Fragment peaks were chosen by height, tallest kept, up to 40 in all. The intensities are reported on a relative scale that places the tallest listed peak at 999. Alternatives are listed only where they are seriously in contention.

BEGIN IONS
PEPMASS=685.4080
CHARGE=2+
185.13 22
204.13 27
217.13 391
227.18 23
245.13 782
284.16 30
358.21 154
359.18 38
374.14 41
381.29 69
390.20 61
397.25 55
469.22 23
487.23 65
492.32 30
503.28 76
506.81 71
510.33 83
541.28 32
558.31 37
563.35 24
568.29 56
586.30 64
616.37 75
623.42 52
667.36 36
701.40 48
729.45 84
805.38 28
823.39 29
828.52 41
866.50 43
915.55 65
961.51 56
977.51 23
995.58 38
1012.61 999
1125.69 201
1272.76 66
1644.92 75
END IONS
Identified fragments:
- 217.13: a2
- 227.18: int(LL)
- 245.13: b2
- 284.16: int(PSV)
- 358.21: b3
- 390.20: y3
- 397.25: int(LPSV)
- 503.28: y4
- 506.81: y9++
- 510.33: int(PSVLL)
- 563.35: y10++
- 616.37: y5
- 623.42: int(PSVLLL)
- 729.45: y6
- 828.52: y7
- 915.55: y8
- 995.58: y9-NH3
- 1012.61: y9
- 1125.69: y10
- 1272.76: y11
Likeliest peptide: PFLPSVLLLNEK (0.99)
Modifications: none; Chemical formula: C66H108N14O17; Mass error: -0.2 ppm; Intensity explained: 80%; Bonds covered: 9 of 11; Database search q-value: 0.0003; From protein: Nucleoporin NUP82 (NUP82, P40368); Precursor neutral mass: 1368.801 Da; Order taken from the database: N10-K12

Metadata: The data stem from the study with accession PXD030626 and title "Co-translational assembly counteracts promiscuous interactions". Species sampled: Saccharomyces cerevisiae. Experimental condition: material: affinity pull-down eluate. The proteins underwent trypsin digestion. Spectra were acquired on Orbitrap Fusion Lumos. The software merged each recognised isotope cluster into one peak at charge 1.